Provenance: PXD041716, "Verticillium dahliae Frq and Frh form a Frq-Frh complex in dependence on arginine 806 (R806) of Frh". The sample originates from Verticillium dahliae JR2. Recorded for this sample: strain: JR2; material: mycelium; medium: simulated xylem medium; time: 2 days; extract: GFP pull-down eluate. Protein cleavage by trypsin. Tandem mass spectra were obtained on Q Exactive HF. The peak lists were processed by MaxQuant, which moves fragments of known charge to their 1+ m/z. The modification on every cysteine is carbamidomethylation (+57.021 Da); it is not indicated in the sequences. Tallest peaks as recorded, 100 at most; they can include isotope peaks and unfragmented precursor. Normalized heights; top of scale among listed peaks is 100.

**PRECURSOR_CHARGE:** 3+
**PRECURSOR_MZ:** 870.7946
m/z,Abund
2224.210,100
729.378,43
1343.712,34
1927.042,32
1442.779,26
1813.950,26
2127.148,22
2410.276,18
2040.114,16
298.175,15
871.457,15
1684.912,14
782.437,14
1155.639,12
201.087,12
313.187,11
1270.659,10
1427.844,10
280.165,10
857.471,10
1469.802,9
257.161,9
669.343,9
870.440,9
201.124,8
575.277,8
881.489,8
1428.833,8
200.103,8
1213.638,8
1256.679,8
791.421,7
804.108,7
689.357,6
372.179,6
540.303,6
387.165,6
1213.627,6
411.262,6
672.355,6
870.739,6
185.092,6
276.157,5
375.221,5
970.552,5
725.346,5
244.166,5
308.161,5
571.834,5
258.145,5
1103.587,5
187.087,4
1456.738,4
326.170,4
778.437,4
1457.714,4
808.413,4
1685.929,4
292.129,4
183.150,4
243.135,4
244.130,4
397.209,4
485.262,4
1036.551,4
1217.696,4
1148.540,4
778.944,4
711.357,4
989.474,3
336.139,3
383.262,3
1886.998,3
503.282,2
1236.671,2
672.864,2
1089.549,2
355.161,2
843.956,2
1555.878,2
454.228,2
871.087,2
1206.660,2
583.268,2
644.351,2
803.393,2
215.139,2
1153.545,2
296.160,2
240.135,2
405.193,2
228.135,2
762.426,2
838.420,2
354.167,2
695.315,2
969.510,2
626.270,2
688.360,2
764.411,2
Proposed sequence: AEWPSLLEELVSTGQLKPEQVEK (99%)
Chemical formula: C117H188N28O39
Calculated mass: 2609.3588 Da
Mass error: +1.2 ppm
Matched intensity: 65%
Bond coverage: 18 of 22
Protein match: ATP-dependent 6-phosphofructokinase (BJF96_g7859, A0A2J8BVE9)
Peak annotations:
2224.210: y20
729.378: y6
1343.712: y12
1927.042: y17
1442.779: y13
1813.950: y16
2127.148: y19
2410.276: y21
2040.114: y18
298.175: PSL internal
1684.912: y15
1155.639: y10
201.087: b2
280.165: PSL-H2O internal
857.471: y7
669.343: PSLLEE internal
201.124: SL internal
1256.679: y11
372.179: LEE internal
540.303: PSLLE internal
387.165: b3
411.262: PSLL internal
672.355: y12++
185.092: PS internal
276.157: y2
375.221: y3
970.552: y8
258.145: y2-H2O
1103.587: y20-H2O++
778.437: y14++
1685.929: y15 13C
243.135: y4-H2O++
485.262: y4-H2O
778.944: y14++ 13C
711.357: y6-H2O
503.282: y4
355.161: PEQ internal
1555.878: y14
454.228: PEQV internal
583.268: PEQVE internal
228.135: QV internal
354.167: LEE-H2O internal